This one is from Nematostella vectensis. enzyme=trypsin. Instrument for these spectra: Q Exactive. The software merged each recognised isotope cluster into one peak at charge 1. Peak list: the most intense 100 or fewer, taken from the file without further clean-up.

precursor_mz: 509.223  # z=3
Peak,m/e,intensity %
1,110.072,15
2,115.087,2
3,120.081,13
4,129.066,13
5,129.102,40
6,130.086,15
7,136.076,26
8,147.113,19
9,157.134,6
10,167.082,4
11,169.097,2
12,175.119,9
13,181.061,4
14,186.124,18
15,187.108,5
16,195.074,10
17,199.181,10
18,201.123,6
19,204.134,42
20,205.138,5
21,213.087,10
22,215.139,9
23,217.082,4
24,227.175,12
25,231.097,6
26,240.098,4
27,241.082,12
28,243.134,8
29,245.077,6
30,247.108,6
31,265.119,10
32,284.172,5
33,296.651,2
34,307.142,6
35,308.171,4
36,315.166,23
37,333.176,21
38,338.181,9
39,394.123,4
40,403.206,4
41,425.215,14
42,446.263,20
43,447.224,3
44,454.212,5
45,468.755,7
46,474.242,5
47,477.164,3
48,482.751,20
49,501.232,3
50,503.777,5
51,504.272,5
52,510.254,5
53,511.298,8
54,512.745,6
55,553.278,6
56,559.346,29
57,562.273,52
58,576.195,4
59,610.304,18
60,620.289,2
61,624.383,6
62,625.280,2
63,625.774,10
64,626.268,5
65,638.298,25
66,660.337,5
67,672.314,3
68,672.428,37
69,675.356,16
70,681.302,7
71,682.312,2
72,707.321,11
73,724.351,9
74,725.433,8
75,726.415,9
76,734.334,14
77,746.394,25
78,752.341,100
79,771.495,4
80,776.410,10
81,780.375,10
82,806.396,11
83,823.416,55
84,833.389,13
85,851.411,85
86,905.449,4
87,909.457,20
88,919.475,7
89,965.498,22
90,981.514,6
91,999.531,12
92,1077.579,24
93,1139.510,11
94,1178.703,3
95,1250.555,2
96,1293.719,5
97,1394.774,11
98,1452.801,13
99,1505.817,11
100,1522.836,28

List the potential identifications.
EEQDDYAIHSYR
Confidence in the match: 0.99
Other candidates: none close

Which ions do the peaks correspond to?
  175.119 y1
  338.181 y2
  425.215 y3
  562.273 y4
  675.356 y5
  746.394 y6
  909.457 y7
  512.745 y8++
  1139.510 y9
  625.280 y10-H2O++
  625.774 y10-NH3++
  241.082 b2-H2O
  231.097 a2
  110.072 imm H
  136.076 imm Y